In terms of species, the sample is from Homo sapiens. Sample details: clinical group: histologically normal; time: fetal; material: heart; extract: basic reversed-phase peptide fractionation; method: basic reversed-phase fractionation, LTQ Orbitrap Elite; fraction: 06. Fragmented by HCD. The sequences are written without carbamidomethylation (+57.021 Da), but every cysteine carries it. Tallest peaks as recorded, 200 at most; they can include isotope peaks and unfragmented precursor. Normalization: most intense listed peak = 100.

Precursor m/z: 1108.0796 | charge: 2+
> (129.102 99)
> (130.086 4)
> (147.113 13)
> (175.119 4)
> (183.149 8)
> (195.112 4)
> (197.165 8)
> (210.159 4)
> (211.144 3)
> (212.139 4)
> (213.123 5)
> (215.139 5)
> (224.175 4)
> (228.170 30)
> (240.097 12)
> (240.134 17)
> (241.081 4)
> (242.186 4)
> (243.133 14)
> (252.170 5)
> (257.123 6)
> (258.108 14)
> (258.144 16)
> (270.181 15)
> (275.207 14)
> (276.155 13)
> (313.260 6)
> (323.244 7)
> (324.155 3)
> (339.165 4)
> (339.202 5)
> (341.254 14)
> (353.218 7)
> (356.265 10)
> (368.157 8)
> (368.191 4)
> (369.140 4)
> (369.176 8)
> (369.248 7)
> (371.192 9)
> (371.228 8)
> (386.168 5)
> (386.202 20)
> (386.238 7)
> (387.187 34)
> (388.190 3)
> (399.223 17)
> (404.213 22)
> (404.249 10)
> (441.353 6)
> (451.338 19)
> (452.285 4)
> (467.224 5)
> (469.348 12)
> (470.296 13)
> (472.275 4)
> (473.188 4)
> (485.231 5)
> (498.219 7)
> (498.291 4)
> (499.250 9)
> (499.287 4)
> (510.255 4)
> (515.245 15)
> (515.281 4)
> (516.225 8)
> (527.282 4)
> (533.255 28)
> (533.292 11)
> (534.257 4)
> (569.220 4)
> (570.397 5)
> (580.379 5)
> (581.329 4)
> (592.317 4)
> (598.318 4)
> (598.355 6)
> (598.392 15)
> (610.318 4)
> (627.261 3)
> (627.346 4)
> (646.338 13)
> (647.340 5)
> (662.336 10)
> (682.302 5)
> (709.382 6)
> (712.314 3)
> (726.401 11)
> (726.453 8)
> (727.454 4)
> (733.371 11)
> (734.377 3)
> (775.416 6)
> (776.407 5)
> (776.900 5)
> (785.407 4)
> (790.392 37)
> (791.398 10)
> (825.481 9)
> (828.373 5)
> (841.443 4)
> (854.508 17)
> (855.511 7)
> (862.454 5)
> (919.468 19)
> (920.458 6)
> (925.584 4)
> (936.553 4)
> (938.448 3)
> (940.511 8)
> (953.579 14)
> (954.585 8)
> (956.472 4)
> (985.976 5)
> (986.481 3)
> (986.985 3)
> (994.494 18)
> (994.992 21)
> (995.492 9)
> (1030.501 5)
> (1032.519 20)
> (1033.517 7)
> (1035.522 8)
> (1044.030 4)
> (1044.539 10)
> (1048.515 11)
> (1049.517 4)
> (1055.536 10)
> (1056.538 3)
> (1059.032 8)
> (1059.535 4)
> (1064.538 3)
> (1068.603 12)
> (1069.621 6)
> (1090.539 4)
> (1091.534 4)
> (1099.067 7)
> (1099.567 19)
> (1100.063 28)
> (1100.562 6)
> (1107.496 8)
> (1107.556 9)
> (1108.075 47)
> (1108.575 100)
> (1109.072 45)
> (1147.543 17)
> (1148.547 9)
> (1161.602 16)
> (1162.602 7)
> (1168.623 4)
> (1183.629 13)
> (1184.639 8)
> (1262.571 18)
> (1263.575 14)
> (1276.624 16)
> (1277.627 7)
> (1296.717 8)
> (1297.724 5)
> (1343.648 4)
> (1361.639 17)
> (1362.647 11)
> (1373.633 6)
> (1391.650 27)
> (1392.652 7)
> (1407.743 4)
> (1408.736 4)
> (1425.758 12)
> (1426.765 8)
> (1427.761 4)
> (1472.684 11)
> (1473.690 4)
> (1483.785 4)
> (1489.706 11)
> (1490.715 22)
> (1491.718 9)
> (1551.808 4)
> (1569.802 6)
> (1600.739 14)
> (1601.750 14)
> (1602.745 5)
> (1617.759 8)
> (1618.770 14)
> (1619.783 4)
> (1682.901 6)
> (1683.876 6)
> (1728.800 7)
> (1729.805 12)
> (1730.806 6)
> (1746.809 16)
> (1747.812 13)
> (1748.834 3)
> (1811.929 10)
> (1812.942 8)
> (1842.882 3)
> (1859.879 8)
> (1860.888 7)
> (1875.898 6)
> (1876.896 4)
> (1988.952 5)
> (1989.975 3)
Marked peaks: 129.102 -> y1-H2O; 130.086 -> y1-NH3; 147.113 -> y1; 210.159 -> b2-H2O; 211.144 -> b2-NH3; 215.139 -> int(LE-CO); 228.170 -> b2; 240.097 -> int(EQ-H2O); 242.186 -> int(KL); 243.133 -> int(LE); 257.123 -> int(QQ); 258.108 -> int(EQ); 258.144 -> y2-H2O; 276.155 -> y2; 341.254 -> int(VKL); 353.218 -> int(KLE-H2O); 356.265 -> b3; 368.157 -> int(EQQ-H2O); 371.192 -> int(LEQ); 371.228 -> int(KLE); 386.168 -> int(EQQ); 386.202 -> y3-H2O; 387.187 -> y3-NH3; 388.190 -> y3-NH3 isotope; 404.213 -> y3; 441.353 -> a4; 451.338 -> b4-H2O; 469.348 -> b4; 470.296 -> int(VKLE); 473.188 -> int(DDLE); 485.231 -> int(EQQV); 499.250 -> int(LEQQ); 499.287 -> int(KLEQ); 515.245 -> y4-H2O; 516.225 -> y4-NH3; 533.255 -> y4; 534.257 -> y4 isotope; 570.397 -> a5; 580.379 -> b5-H2O; 592.317 -> b10 2+; 598.392 -> b5; 646.338 -> y5; 647.340 -> y5 isotope; 726.453 -> b6; 727.454 -> b6 isotope; 733.371 -> y6; 734.377 -> y6 isotope; 776.407 -> b14-H2O 2+; 785.407 -> b14 2+; 790.392 -> y7; 791.398 -> y7 isotope; 854.508 -> b7; 855.511 -> b7 isotope; 925.584 -> a8; 936.553 -> b8-NH3; 953.579 -> b8; 954.585 -> b8 isotope; 985.976 -> y17-NH3 2+; 986.481 -> y17-NH3 2+ isotope; 986.985 -> y17-NH3 2+ 2nd isotope; 994.494 -> y17 2+; 994.992 -> y17 2+ isotope; 995.492 -> y17 2+ 2nd isotope; 1032.519 -> y9; 1033.517 -> y9 isotope; 1035.522 -> y18-NH3 2+; 1044.030 -> y18 2+; 1068.603 -> b9; 1099.067 -> precursor-H2O 2+; 1099.567 -> precursor-NH3 2+; 1100.063 -> precursor-NH3 2+ isotope; 1100.562 -> precursor-NH3 2+ 2nd isotope; 1108.075 -> precursor 2+; 1108.575 -> precursor 2+ isotope; 1109.072 -> precursor 2+ 2nd isotope; 1147.543 -> y10; 1148.547 -> y10 isotope; 1183.629 -> b10; 1184.639 -> b10 isotope; 1262.571 -> y11; 1263.575 -> y11 isotope; 1296.717 -> b11; 1297.724 -> b11 isotope; 1361.639 -> y12; 1362.647 -> y12 isotope; 1407.743 -> b12-H2O; 1408.736 -> b12-NH3; 1425.758 -> b12; 1426.765 -> b12 isotope; 1427.761 -> b12 2nd isotope; 1472.684 -> y13-NH3; 1473.690 -> y13-NH3 isotope; 1489.706 -> y13; 1551.808 -> b14-H2O; 1569.802 -> b14; 1600.739 -> y14-NH3; 1601.750 -> y14-NH3 isotope; 1602.745 -> y14-NH3 2nd isotope; 1617.759 -> y14; 1618.770 -> y14 isotope; 1619.783 -> y14 2nd isotope; 1682.901 -> b15; 1728.800 -> y15-H2O; 1729.805 -> y15-H2O isotope; 1730.806 -> y15-H2O 2nd isotope; 1746.809 -> y15; 1747.812 -> y15 isotope; 1811.929 -> b16; 1812.942 -> b16 isotope; 1859.879 -> y16; 1860.888 -> y16 isotope
Top candidate: KVKLEQQVDDLEGSLEQEK [99%]
Intensity explained: 70%
Bonds covered: 18 of 18
Precursor neutral mass: 2214.145 Da